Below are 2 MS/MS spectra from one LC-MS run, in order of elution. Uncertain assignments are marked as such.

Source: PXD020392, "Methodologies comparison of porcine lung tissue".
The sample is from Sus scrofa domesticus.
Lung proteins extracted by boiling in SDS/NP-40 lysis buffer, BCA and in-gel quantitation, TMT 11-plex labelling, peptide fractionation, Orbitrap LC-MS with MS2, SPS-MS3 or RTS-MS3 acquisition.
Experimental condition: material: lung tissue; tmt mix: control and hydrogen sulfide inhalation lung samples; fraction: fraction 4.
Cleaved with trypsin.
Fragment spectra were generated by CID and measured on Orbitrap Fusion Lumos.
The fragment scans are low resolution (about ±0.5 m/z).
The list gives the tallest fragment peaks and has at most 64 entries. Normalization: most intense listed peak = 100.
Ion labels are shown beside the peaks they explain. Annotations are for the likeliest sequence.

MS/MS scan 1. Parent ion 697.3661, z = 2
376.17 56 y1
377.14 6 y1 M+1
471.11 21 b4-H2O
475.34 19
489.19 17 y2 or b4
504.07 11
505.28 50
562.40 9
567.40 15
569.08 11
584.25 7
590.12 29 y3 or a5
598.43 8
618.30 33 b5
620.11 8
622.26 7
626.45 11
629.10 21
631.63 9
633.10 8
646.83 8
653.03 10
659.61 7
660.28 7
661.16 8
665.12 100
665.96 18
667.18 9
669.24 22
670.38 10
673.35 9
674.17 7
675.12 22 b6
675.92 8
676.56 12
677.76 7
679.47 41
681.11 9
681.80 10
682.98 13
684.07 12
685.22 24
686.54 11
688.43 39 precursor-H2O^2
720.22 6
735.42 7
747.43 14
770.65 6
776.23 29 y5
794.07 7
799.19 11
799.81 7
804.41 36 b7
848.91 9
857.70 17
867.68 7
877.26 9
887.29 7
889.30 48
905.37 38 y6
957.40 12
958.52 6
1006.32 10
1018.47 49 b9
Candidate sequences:
#1 [+42.0106]-MMIAEGETLK[+229.1629] [55%]

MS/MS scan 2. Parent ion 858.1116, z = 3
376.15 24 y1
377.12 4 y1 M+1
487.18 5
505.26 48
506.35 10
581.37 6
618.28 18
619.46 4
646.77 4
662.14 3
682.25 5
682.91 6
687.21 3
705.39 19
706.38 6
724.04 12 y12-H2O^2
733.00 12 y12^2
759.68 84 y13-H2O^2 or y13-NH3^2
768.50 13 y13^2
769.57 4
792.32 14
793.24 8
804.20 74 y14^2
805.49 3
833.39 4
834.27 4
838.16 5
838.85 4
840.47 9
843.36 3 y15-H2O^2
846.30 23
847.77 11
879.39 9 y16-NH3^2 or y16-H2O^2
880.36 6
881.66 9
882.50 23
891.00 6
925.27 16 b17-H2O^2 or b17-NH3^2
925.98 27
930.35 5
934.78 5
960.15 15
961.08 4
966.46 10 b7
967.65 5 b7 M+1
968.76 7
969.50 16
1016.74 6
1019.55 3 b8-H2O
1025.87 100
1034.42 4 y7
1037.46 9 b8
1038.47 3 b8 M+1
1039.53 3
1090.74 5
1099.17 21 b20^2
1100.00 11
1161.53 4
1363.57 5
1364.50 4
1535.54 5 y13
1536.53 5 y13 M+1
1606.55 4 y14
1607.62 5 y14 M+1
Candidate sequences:
#1 [+229.1629]-LPEQTAPAASAGSQEQASQDK[+229.1629] [70%]